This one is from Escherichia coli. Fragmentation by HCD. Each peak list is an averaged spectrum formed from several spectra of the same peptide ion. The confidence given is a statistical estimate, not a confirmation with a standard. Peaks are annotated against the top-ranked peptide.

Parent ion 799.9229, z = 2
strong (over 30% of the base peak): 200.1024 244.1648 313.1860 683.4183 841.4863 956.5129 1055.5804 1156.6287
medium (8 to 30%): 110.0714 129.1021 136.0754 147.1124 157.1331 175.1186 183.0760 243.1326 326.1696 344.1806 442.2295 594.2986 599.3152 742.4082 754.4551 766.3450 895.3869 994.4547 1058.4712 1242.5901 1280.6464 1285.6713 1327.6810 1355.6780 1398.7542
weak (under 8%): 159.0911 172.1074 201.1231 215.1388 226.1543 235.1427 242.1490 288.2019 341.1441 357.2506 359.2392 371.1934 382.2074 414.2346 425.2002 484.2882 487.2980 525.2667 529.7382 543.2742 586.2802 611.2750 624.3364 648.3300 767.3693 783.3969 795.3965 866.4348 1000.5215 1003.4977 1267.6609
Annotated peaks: 147.11 y1+ | 244.16 y2+ | 357.25 y3+ | 1000.52 y9+ | 742.41 y13++ | 484.29 b4+ | 599.32 b5+ | 1058.47 b9+ | 529.74 b9++ | 586.28 b10++ | 1242.59 b11+ | 1355.68 b12+ | 129.10 y1-H2O+ | 226.15 y2-H2O+ | 1327.68 a12+
Leading candidate: DVRIN[Deamidated]SNEELALPK
P(correct): 99%
Could also be: none
Formula: C68H115N19O25; Monoisotopic mass: 1597.8312 Da; Share of listed intensity explained: 19%; Protein match: S-ribosylhomocysteine lyase (luxS, P45578); Protein positions: 150-163; Organism: Escherichia coli